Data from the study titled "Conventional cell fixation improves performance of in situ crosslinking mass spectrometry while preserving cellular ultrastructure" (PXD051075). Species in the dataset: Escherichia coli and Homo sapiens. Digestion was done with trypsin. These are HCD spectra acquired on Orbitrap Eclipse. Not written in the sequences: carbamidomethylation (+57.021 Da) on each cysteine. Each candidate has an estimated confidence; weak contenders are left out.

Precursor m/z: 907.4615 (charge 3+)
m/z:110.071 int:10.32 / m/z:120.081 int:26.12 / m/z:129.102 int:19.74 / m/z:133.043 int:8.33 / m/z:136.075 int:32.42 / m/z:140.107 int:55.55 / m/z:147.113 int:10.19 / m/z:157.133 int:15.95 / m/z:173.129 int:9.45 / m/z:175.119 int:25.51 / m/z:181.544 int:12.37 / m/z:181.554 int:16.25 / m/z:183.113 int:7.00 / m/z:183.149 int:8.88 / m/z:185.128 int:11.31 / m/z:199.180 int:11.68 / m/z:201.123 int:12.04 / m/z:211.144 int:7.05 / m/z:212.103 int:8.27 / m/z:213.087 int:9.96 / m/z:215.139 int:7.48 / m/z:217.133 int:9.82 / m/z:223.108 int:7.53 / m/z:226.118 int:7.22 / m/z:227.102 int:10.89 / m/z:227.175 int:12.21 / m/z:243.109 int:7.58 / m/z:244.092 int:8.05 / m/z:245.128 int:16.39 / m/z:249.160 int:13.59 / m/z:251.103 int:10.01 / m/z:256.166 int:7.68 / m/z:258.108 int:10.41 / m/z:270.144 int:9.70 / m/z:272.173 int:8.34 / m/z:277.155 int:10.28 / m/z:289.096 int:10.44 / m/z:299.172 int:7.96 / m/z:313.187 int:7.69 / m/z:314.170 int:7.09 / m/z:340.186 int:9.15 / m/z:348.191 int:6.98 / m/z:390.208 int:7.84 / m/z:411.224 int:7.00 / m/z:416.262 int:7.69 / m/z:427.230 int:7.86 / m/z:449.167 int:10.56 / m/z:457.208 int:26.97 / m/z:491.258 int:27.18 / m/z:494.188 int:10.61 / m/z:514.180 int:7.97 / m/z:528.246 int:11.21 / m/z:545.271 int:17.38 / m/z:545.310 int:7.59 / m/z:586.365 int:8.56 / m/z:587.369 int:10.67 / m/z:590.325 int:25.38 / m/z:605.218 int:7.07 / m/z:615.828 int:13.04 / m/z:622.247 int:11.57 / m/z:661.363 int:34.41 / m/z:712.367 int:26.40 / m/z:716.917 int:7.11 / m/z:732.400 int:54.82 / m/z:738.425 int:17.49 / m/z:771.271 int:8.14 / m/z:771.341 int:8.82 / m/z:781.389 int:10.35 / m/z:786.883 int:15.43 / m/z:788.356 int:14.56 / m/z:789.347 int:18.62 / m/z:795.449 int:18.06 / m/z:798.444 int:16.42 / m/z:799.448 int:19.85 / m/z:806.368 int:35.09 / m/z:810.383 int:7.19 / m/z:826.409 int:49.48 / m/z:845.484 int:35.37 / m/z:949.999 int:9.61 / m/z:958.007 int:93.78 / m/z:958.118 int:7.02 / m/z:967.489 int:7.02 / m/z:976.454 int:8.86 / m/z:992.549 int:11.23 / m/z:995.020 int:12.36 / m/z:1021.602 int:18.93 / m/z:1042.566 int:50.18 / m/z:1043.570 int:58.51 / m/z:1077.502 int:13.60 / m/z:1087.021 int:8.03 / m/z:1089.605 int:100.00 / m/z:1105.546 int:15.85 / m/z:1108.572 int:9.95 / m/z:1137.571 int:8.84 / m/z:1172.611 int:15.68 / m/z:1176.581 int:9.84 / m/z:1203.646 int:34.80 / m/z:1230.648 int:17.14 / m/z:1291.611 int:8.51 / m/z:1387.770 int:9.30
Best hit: SYENQK[Propionyl]PPFDAK[Propionyl]NPFLAAVTTNR (fairly high)
Mods: propionylation on K6 and propionylation on K12 | Error: +0.8 ppm | Bonds covered: 15 of 22 | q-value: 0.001 | Source protein: NADPH--cytochrome P450 reductase (POR, P16435) | Residues: 268-290 | Organism: Homo sapiens | Measured neutral mass: 2719.363 Da | Order taken from the database: S1-Y2, E3-N4, P7-A11, T21-N22
Identified fragments: F immonium at 120.081; Y immonium at 136.075; y1 at 175.119; a2 at 223.108; b2 at 251.103; int(LAA) at 256.166; y3 at 390.208; int(NQK[Propionyl]) at 427.230; int(PPFD) at 457.208; y4 at 491.258; b4 at 494.188; int(PPFDA) at 528.246; y10++ at 545.310; y5 at 590.325; b5-NH3 at 605.218; b5 at 622.247; y6 at 661.363; int(PPFDAK[Propionyl]) at 712.367; y7 at 732.400; b6-H2O at 788.356; b6-NH3 at 789.347; b6 at 806.368; y8 at 845.484; y17++ at 958.007; y9 at 992.549; y10 at 1089.605; y11 at 1203.646; y12 at 1387.770